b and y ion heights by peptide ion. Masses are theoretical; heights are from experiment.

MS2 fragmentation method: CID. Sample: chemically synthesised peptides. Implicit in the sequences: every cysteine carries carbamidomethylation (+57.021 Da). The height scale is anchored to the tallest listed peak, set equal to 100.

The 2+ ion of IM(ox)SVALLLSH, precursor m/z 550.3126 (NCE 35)
243.11 7 y2+
261.13 23 b2+
348.16 6 b3+
356.19 11 y3+
420.25 2 y8++
447.23 7 b4+
469.28 15 y4+
493.77 17 y9++
518.26 17 b5+
582.36 14 y5+
631.35 5 b6+
653.40 41 y6+
744.43 6 b7+
752.47 15 y7+
839.50 100 y8+
857.52 3 b8+
944.55 1 b9+
986.53 5 y9+

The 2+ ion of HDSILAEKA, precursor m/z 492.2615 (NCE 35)
218.15 15 y2+
253.09 29 b2+
319.17 1 b6++
340.13 3 b3+
347.19 6 y3+
366.22 1 y7++
383.69 2 b7++
418.23 13 y4+
423.73 2 y8++
447.74 8 b8++
453.21 14 b4+
531.31 9 y5+
566.29 26 b5+
637.33 38 b6+
644.40 5 y6+
731.43 36 y7+
766.37 100 b7+
846.46 23 y8+
894.47 2 b8+

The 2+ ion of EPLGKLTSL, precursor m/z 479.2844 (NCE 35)
219.13 89 y2+
320.18 26 y3+
366.24 100 y7++
413.74 53 b8++
414.76 11 y8++
433.27 47 y4+
561.36 16 y5+
618.38 89 y6+
731.47 21 y7+
826.47 16 b8+

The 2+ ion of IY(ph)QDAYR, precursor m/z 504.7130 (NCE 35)
175.12 12 y1+
338.18 34 y2+
357.12 73 b2+
409.22 34 y3+
448.17 6 y6++
485.18 23 b3+
524.25 35 y4+
600.21 20 b4+
652.30 100 y5+
671.24 7 b5+
834.31 6 b6+
895.33 42 y6+

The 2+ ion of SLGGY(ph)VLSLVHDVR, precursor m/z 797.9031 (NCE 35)
258.14 3 b3+
274.19 62 y2+
315.17 3 b4+
389.21 13 y3+
413.23 2 y7++
469.77 5 y8++
519.31 6 y9++
526.27 75 y4+
558.20 17 b5+
603.80 6 b11++
625.34 70 y5+
640.82 10 y10++
657.26 28 b6+
661.31 6 b12++
669.33 35 y11++
697.85 77 y12++
738.43 46 y6+
754.39 40 y13++
770.35 77 b7+
825.46 96 y7+
857.38 10 b8+
938.54 53 y8+
970.46 11 b9+
1037.61 27 y9+
1069.53 19 b10+
1206.59 15 b11+
1280.64 4 y10+
1321.62 100 b12+
1337.66 3 y11+
1394.68 12 y12+
1420.69 21 b13+

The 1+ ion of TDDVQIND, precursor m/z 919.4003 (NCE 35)
332.11 6 b3+
361.17 2 y3+
431.18 6 b4+
489.23 11 y4+
559.24 31 b5+
588.30 1 y5+
672.32 100 b6+
786.36 38 b7+